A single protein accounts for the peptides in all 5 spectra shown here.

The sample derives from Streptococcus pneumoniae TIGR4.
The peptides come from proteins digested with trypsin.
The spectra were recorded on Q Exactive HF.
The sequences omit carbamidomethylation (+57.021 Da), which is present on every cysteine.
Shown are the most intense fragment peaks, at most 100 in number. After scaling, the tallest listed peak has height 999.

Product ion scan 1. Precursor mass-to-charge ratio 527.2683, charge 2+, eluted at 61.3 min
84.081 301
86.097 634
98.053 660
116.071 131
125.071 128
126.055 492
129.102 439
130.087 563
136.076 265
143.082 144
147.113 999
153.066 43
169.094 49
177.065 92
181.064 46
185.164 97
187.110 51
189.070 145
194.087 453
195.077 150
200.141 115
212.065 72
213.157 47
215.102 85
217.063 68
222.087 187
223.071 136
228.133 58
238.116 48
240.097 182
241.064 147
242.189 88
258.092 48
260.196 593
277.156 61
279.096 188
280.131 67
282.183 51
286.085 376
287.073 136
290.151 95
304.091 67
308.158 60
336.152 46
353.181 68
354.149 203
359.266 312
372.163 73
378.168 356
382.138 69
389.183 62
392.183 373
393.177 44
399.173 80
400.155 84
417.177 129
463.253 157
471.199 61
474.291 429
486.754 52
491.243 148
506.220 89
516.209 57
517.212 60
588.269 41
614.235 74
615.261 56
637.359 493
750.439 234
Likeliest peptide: (ac)-M(ox)NLYDVIK (almost certain, 99%)
Fragment ions: y_1 at 147.113; y_2 at 260.196; y_3 at 359.266; y_4 at 474.291; y_5 at 637.359; y_6 at 750.439; b_2 at 304.091; b_3 at 417.177; y_1-H2O at 129.102; y_1-NH3 at 130.087; b_2-CH4SO at 240.097; b_2-H2O at 286.085; b_2-NH3 at 287.073; b_3-CH4SO at 353.181; b_3-H2O at 399.173; b_3-NH3 at 400.155; a_3 at 389.183; int. VI-CO at 185.164; int. NL-CO at 200.141; int. VI at 213.157; int. DV at 215.102; int. NL at 228.133; int. LY at 277.156; int. YD at 279.096; int. YDV at 378.168; int. LYD at 392.183; int. NLYD at 506.220; immonium K-NH3 at 84.081; immonium L/I at 86.097; immonium Y at 136.076

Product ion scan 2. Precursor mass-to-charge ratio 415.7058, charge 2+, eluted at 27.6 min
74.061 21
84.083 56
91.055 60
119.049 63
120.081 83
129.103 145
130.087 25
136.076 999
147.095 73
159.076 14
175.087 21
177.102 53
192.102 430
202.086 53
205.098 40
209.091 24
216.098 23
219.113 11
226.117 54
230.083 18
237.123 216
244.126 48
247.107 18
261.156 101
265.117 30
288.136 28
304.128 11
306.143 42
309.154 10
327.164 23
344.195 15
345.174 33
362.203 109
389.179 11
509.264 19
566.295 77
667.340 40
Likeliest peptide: YTGFTNK (almost certain, 99%)
Fragment ions: y_2 at 261.156; y_3 at 362.203; y_4 at 509.264; y_5 at 566.295; y_6 at 667.340; b_2 at 265.117; y_1-H2O at 129.103; y_1-NH3 at 130.087; y_2-NH3 at 244.126; y_3-H2O at 344.195; y_3-NH3 at 345.174; b_2-H2O at 247.107; b_3-H2O at 304.128; a_2 at 237.123; int. TG at 159.076; int. GF-CO at 177.102; int. GF at 205.098; int. TN at 216.098; int. TGF-H2O at 288.136; int. TGF at 306.143; immonium T at 74.061; immonium F at 120.081; immonium Y at 136.076

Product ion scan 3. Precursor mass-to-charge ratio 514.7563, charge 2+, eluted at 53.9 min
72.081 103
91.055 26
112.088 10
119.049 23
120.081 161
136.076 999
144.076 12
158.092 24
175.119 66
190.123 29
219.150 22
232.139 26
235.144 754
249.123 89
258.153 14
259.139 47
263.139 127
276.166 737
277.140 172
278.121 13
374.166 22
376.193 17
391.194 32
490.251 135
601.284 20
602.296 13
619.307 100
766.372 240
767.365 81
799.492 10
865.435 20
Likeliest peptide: YVFEVDTR (almost certain, 99%)
Fragment ions: y_1 at 175.119; y_2 at 276.166; y_3 at 391.194; y_5 at 619.307; y_6 at 766.372; y_7 at 865.435; b_2 at 263.139; y_1-NH3 at 158.092; y_2-H2O at 258.153; y_2-NH3 at 259.139; y_3-NH3 at 374.166; a_2 at 235.144; immonium V at 72.081; immonium R-NH3 at 112.088; immonium F at 120.081; immonium Y at 136.076

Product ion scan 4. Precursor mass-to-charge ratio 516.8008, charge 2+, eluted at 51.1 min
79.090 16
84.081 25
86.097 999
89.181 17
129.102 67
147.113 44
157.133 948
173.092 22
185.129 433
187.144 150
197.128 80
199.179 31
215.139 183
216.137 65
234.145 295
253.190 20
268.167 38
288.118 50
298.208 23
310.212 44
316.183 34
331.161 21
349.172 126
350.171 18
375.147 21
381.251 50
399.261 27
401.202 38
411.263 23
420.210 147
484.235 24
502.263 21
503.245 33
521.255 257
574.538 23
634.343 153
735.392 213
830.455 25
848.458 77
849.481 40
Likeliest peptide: AIITLTADSK (almost certain, 99%)
Fragment ions: y_1 at 147.113; y_2 at 234.145; y_3 at 349.172; y_4 at 420.210; y_5 at 521.255; y_6 at 634.343; y_7 at 735.392; b_2 at 185.129; b_3 at 298.208; b_4 at 399.261; y_1-H2O at 129.102; y_2-H2O at 216.137; y_3-H2O at 331.161; y_5-H2O at 503.245; y_8-H2O at 830.455; b_4-H2O at 381.251; a_2 at 157.133; int. TA at 173.092; int. IT-CO at 187.144; int. IT-H2O at 197.128; int. IT at 215.139; int. TAD at 288.118; int. LTAD at 401.202; immonium K-NH3 at 84.081; immonium L/I at 86.097

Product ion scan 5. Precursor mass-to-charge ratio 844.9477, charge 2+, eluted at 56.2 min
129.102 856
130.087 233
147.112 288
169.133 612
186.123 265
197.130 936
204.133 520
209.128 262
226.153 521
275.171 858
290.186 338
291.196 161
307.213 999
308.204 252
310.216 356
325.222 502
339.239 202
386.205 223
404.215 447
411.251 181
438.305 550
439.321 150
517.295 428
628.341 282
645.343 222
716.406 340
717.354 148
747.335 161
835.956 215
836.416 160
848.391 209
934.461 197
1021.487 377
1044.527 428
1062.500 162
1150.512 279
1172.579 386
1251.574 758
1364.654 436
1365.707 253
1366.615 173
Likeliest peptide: KPVITESSMAQLEAGK (almost certain, 99%)
Fragment ions: y_1 at 147.112; y_2 at 204.133; y_3 at 275.171; y_4 at 404.215; y_5 at 517.295; y_6 at 645.343; y_7 at 716.406; y_9 at 934.461; y_10 at 1021.487; y_11 at 1150.512; y_12 at 1251.574; y_13 at 1364.654; b_2 at 226.153; b_3 at 325.222; b_4 at 438.305; b_10 at 1044.527; b_11 at 1172.579; y_1-H2O at 129.102; y_1-NH3 at 130.087; y_2-H2O at 186.123; y_4-H2O at 386.205; y_6-NH3 at 628.341; b_2-NH3 at 209.128; b_3-H2O at 307.213; prec-H2O++ at 835.956; prec-NH3++ at 836.416

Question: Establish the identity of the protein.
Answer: Large ribosomal subunit protein uL23 (rplW, Q97SV3).

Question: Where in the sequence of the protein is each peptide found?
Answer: MNLYDVIK (1-8), KPVITESSMAQLEAGK (9-24), YVFEVDTR (25-32), YTGFTNK (69-75), AIITLTADSK (79-88).

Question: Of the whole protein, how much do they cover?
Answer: The peptides cover 49 of the 98 residues, i.e. 50%.